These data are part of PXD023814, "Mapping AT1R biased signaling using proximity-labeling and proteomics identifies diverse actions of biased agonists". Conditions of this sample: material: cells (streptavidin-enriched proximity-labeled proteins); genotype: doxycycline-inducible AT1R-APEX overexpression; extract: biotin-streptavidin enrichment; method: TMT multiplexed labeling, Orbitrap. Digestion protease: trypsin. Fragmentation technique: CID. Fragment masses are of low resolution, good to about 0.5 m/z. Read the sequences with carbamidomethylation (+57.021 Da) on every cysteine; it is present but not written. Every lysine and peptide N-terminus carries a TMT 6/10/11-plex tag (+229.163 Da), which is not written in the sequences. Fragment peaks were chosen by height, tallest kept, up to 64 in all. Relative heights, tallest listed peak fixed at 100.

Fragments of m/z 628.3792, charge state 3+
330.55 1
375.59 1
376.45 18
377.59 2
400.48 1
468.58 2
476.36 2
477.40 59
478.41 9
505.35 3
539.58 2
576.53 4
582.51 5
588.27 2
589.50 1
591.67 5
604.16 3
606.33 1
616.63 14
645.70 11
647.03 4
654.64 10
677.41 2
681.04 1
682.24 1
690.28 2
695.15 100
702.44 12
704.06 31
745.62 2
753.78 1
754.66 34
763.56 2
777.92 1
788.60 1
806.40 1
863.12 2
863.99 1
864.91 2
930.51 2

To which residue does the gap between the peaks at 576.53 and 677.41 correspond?
gap=100.88; residue=threonine (T); residue mass=101.05

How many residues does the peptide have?
It has 12 residues.

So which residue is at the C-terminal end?
Residue: lysine (K).

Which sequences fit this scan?
FVLIPMFETVTK - 90%

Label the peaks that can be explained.
376.45 y_1 | 377.59 y_1 isotope | 476.36 b_2 | 477.40 y_2 | 478.41 y_2 isotope | 539.58 b_7^2 | 576.53 y_3 | 582.51 y_8-18^2 | 591.67 y_8^2 | 604.16 b_8^2 | 645.70 b_9-18^2 | 654.64 b_9^2 | 677.41 y_4 | 695.15 b_10-18^2 | 702.44 b_4 | 704.06 b_10^2 | 754.66 b_11^2 | 930.51 b_6

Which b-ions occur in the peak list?
b2, b4, b6, b7, b8, b9, b10 and b11.

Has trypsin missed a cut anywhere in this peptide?
No, none.

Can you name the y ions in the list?
y1, y2, y3, y4 and y8.